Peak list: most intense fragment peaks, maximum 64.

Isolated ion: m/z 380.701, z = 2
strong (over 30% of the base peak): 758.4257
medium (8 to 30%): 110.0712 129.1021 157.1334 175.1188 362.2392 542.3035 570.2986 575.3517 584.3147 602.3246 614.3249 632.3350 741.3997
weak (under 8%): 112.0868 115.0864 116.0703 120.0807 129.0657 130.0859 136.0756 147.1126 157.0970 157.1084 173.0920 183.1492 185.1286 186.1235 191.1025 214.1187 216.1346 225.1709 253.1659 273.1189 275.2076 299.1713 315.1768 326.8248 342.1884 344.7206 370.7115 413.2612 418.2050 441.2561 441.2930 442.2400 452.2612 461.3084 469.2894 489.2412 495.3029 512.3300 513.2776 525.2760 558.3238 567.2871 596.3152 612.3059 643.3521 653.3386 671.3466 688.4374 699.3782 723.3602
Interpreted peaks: 191.10 [y2] | 632.34 [y6] | 129.07 [b2] | 342.19 [b4] | 441.26 [b5] | 570.30 [b6] | 671.35 [b7] | 173.09 [y2-H2O] | 614.32 [y6-H2O] | 653.34 [b7-H2O] | 413.26 [a5] | 542.30 [a6] | 643.35 [a7] | 112.09 [imm R-NH3]
Ranked matches:
1) GAGRVETA, probability 98%
Mods: none | Elemental formula: C30H53N11O12 | Theoretical neutral mass: 759.3875 Da | Share of listed intensity explained: 22% | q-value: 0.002 | Precursor neutral mass: 759.387 Da

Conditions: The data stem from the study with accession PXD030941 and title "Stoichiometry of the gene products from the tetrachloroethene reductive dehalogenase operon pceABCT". Digestion was done with trypsin. What were the spectra measured on? Orbitrap Exploris 480.